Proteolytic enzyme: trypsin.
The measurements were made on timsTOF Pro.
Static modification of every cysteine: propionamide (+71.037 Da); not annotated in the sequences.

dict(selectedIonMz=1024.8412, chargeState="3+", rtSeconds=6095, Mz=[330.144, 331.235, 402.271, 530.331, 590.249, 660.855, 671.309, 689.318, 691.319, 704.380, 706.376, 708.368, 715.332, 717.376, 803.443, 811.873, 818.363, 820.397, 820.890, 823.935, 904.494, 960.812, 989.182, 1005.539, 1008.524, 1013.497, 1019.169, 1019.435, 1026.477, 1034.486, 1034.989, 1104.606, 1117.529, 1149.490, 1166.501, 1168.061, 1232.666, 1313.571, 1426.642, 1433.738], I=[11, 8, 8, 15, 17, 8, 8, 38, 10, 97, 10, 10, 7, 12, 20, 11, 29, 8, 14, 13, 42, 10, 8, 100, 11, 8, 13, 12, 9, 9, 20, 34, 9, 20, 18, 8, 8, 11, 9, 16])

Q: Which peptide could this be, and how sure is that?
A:
1. TLMEDVENSFFLNVNSQVTTVCQALAK 0.99

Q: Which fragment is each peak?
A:
m/z 331.24: y3
m/z 402.27: y4
m/z 530.33: y5
m/z 704.38: y6
m/z 803.44: y7
m/z 904.49: y8
m/z 1005.54: y9
m/z 1104.61: y10
m/z 1232.67: y11
m/z 1433.74: y13
m/z 717.38: y13²⁺
m/z 823.94: y15²⁺
m/z 590.25: b5
m/z 689.32: b6
m/z 818.36: b7
m/z 1019.44: b9
m/z 1166.50: b10
m/z 1313.57: b11
m/z 1426.64: b12
m/z 708.37: y13-H2O²⁺
m/z 671.31: b6-H2O
m/z 1149.49: b10-NH3
m/z 1019.17: p-NH3³⁺